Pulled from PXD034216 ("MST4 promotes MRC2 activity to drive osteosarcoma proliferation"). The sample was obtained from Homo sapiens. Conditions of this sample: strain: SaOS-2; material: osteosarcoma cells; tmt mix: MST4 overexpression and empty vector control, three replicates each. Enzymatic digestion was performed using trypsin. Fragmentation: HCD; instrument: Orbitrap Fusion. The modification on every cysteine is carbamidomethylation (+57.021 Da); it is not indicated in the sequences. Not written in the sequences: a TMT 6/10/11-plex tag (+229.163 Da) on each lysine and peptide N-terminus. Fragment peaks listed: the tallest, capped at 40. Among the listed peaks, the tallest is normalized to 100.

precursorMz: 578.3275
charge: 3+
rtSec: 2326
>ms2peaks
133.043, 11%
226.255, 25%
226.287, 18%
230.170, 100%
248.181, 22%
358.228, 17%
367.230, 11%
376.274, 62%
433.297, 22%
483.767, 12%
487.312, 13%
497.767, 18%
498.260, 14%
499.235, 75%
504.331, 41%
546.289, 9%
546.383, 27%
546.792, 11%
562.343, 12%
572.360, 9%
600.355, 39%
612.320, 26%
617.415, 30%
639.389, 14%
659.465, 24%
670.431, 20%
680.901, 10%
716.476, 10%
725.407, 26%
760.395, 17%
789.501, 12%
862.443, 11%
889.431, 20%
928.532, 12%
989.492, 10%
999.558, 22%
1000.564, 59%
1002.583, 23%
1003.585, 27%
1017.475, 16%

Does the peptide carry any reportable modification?
None to report.

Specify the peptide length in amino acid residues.
10 residues.

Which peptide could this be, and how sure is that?
  QLECEQVLQK, probability 99%

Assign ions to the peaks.
* 133.043 = imm. C(cam)
* 230.170 = cleaved tag
* 358.228 = b1
* 376.274 = y1
* 487.312 = y2-17
* 504.331 = y2
* 572.360 = a3
* 600.355 = b3
* 617.415 = y3
* 716.476 = y4
* 760.395 = b4
* 889.431 = b5
* 989.492 = a6
* 1017.475 = b6

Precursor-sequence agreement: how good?
The expected m/z is 578.3271, making the error +0.7 ppm.

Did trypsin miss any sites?
It has none.